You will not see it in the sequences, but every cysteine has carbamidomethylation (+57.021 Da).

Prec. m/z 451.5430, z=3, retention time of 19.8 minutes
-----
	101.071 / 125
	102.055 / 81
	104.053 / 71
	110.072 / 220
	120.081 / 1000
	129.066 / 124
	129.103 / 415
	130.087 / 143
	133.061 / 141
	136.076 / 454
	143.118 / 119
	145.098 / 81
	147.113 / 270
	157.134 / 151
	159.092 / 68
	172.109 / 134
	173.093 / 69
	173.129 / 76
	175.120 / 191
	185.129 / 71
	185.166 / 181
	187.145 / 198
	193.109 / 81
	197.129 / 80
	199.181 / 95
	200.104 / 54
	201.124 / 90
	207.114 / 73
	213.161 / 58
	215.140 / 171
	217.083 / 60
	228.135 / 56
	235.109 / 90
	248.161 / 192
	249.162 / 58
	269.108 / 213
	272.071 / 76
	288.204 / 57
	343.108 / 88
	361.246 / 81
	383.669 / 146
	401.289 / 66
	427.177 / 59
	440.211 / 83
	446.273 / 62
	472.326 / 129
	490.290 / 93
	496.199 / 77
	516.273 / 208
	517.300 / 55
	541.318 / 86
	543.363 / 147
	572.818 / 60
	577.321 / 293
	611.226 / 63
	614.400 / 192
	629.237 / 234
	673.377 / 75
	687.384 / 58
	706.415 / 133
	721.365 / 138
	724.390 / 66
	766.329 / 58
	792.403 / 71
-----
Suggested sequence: HMTGSDFSEITK
Posterior probability: 0.99
Chemical formula: C57H89N15O21S; Calculated monoisotopic mass: 1351.6078 Da; Precursor mass error: -0.5 ppm; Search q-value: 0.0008; Residues the ladder does not order: H1-M2, T3-G4, S5-D6
Assigned peaks:
imm(E)	102.055
imm(M)	104.053
imm(H)	110.072
imm(F)	120.081
y_1-H2O	129.103
y_1-NH3	130.087
y_1	147.113
y_2	248.161
b_2	269.108
y_3	361.246
b_4	427.177
y_4	490.290
b_5-H2O	496.199
y_5	577.321
b_6-H2O	611.226
b_6	629.237
y_6	724.390

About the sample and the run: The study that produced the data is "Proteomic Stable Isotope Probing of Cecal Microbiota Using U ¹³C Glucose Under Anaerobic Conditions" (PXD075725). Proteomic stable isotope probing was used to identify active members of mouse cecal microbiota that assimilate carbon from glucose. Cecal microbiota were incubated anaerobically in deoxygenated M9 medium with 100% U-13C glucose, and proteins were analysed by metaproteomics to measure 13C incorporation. Sample details: organism: mouse cecal microbiota; treatment: 100% U-13C glucose labelling; medium: deoxygenated M9 medium with 0.3 g/L sodium thioglycolate; setting: anaerobic incubation. Protease for the digest: trypsin. Spectra from Orbitrap Fusion Lumos, fragmentation method HCD.